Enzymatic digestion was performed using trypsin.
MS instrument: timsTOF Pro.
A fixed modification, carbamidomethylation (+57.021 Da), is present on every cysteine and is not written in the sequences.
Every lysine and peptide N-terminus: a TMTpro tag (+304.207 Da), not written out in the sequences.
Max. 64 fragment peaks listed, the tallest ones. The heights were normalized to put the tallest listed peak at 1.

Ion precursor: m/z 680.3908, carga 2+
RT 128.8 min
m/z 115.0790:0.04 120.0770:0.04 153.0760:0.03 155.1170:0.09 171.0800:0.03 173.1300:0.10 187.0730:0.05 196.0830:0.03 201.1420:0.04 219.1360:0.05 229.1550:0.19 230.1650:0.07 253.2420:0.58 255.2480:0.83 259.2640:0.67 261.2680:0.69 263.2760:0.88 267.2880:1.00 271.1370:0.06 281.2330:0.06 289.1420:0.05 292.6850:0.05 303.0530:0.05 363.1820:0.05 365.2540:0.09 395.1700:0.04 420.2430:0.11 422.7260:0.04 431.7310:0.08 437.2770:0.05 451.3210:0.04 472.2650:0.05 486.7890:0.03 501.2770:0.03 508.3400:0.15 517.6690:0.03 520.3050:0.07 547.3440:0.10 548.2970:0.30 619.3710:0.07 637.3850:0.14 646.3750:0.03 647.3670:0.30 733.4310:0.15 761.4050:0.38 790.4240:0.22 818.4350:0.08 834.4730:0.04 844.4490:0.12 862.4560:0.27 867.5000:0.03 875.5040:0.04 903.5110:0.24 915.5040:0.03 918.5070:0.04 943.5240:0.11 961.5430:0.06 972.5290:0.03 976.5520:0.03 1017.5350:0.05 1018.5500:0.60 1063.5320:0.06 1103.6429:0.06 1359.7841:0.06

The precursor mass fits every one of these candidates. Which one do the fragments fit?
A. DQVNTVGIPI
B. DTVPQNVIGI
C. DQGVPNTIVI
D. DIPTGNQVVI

A - DQVNTVGIPI. Matched b and y fragment ions: 8 for A, 1 for B, 2 for C and 1 for D.

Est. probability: 0.99
Annotation:
m/z 1018.55: b7
m/z 761.41: b4
m/z 647.37: b3
m/z 548.30: b2
m/z 862.46: b5
m/z 229.16: y2
m/z 844.45: b5-H2O
m/z 420.24: b1
m/z 943.52: b6-H2O
m/z 520.31: a2
m/z 619.37: a3
m/z 1359.78: p
m/z 961.54: b6